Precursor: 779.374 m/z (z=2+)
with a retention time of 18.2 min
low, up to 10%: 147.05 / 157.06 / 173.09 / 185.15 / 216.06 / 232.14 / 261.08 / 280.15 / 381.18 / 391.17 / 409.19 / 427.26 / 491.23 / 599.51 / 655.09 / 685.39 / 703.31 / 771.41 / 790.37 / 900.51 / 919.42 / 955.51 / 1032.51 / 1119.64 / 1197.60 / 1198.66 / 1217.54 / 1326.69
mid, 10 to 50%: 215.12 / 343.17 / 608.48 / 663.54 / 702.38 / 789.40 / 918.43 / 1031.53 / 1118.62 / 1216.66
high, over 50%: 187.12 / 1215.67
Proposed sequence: DVQPSIESPNTENK, secure
Elemental formula: C64H104N18O27
Calculated mass: 1556.7318 Da
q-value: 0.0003
Peak labels:
- 147.05: y1
- 261.08: y2
- 491.23: y4
- 702.38: y6
- 789.40: y7
- 918.43: y8
- 1031.53: y9
- 1118.62: y10
- 1215.67: y11
- 608.48: y11^2+
- 215.12: b2
- 343.17: b3
- 685.39: y6-NH3
- 771.41: y7-H2O
- 900.51: y8-H2O
- 1197.60: y11-H2O
- 1198.66: y11-NH3
- 599.51: y11-H2O^2+
- 1326.69: y12-NH3
- 663.54: y12-H2O^2+
- 187.12: a2
- 703.31: y6 M+1
- 790.37: y7 M+1
- 919.42: y8 M+1
- 1032.51: y9 M+1
- 1119.64: y10 M+1
- 1216.66: y11 M+1

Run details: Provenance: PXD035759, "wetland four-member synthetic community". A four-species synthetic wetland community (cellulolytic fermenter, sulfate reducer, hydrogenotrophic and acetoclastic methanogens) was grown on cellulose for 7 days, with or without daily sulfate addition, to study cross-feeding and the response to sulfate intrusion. Sample details: organism: Ruminiclostridium cellulolyticum + Desulfovibrio vulgaris + Methanospirillum hungatei + Methanosaeta concilii; strain: H10 + Hildenborough + JF-1 + GP6; material: cells (quad-culture cell pellet); medium: modified VM medium with 10 g/L cellulose. Proteins were proteolysed with trypsin. Mass spectrometer LTQ Orbitrap Elite, fragmentation HCD. Low-resolution MS/MS; allow 0.5 m/z on fragment masses.